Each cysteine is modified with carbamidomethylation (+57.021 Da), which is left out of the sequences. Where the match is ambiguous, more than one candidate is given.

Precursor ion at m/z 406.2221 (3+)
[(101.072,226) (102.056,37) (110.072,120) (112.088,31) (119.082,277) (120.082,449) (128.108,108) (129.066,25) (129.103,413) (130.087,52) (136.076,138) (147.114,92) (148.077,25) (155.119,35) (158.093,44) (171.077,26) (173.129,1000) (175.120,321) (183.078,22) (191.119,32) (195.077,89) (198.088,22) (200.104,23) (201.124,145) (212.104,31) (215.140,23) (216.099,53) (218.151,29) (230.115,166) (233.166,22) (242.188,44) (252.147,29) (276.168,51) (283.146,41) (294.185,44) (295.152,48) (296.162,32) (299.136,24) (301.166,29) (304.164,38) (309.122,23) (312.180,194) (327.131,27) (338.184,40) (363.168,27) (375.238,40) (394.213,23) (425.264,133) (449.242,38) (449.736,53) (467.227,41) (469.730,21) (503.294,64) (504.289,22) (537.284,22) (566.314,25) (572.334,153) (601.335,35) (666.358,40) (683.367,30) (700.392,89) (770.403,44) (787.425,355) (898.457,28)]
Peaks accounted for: immonium Q at 101.072, immonium H at 110.072, immonium R-NH3 at 112.088, immonium F at 120.082, y1-NH3+ at 158.093, a2+ at 173.129, y1+ at 175.120, internal QS-H2O at 198.088, b2+ at 201.124, internal TQ-H2O at 212.104, internal QS at 216.099, internal TQ at 230.115, y2-NH3+ at 295.152, y2+ at 312.180, internal SQF at 363.168, y6++ at 394.213, y3+ at 425.264, y7-H2O++ at 449.242, y7-NH3++ at 449.736, y4+ at 572.334, y5-NH3+ at 683.367, y5+ at 700.392, y6-NH3+ at 770.403, y6+ at 787.425, y7-NH3+ at 898.457
What it could be: {"TVTQSQFIHR": "99%"}
Chemical formula: C53H85N17O16
Theoretical neutral mass: 1215.6360 Da
Precursor error: +6.9 ppm
Share of listed intensity explained: 63%
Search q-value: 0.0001
Protein's organism: Candida albicans
Neutral mass: 1215.644 Da
Stretches of unproven order: T1-V2, T3-Q4

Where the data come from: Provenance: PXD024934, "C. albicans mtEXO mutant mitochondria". The sample is from Candida albicans. Experimental condition: material: isolated mitochondria; extract: FASP trypsin digest. The digest was prepared with trypsin. Acquired on LTQ Orbitrap Elite with HCD.